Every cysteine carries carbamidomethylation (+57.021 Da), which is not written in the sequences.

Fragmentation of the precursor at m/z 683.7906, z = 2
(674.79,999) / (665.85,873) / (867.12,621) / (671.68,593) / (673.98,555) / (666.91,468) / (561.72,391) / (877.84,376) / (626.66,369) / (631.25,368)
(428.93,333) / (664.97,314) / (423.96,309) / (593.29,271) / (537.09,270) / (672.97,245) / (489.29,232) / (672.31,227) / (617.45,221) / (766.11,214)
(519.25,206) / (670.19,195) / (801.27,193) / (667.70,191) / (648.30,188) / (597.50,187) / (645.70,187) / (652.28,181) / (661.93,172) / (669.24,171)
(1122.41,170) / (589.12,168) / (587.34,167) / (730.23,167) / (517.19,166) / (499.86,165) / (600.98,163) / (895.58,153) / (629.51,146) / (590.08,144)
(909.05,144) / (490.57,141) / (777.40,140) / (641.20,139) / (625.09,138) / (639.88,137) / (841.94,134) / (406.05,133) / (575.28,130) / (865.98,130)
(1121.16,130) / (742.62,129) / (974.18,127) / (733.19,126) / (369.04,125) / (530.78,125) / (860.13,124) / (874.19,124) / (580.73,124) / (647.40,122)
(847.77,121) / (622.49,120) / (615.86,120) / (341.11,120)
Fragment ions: 867.12 y7, 369.04 b3 +(-17.03)-QAW, 974.18 b8, 341.11 a3, 674.79 parent-H2O 2+
What it could be:
  (-17.03)-QAWMTDEEFAR 0.90
Modifications: cyclisation to pyroglutamate on the N-terminus; Theoretical neutral mass: 1365.5660 Da; Cleavages seen: 3 of 10; Protein's organism: Ceratopteris richardii; Neutral mass: 1365.567 Da; Order taken from the database: Q1-W3, T5-E8, F9-R11

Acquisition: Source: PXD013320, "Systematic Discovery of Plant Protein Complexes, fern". The sample material stems from Ceratopteris richardii. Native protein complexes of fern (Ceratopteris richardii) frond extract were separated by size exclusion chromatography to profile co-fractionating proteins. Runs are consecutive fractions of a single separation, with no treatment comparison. The sample: run type: fraction series; material: frond extract; extract: native extract, size exclusion chromatography. The peptides come from proteins digested with trypsin. Recorded on Orbitrap Fusion. Low-resolution MS/MS; allow 0.5 m/z on fragment masses.